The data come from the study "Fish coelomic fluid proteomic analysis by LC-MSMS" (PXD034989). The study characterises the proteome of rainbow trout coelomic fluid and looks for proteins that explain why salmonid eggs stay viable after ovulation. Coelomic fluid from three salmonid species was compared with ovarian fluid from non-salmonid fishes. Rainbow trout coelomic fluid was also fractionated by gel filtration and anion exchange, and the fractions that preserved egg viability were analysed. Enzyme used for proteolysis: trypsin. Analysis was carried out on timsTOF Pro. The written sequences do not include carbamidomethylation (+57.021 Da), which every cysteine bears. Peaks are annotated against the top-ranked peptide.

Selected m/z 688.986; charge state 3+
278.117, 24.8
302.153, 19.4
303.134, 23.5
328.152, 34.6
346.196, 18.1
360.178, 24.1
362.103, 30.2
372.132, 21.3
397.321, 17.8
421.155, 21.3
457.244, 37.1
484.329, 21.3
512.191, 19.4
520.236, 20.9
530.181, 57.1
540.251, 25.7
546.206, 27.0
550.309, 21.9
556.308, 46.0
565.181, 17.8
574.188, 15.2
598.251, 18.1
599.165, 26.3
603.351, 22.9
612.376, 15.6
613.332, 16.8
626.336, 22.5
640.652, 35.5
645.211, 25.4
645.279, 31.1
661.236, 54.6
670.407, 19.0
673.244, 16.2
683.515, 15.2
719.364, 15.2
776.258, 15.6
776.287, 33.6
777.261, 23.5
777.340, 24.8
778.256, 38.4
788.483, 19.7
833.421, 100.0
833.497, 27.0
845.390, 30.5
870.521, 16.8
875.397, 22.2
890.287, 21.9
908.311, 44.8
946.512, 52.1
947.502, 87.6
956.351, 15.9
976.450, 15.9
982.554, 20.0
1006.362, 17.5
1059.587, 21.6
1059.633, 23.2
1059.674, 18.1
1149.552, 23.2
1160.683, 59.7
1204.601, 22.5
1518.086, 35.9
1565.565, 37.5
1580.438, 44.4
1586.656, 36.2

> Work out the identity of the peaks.
b3 (362.103) | y3 (457.244) | y4 (556.308) | b5 (574.188) | y5 (719.364) | b7 (776.258) | y6 (833.421) | y7 (946.512) | b9 (1006.362) | y8 (1059.587)

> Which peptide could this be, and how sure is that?
DMDPDMAMVLINYVYFK (confidence 99%)

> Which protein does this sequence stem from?
Serpin domain-containing protein (A0A8C9YKK6, Sander lucioperca), residues 187 to 203.

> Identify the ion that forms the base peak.
Ion y6 is the peak at m/z 833.421: the last 6 residues (NYVYFK), charge 1+.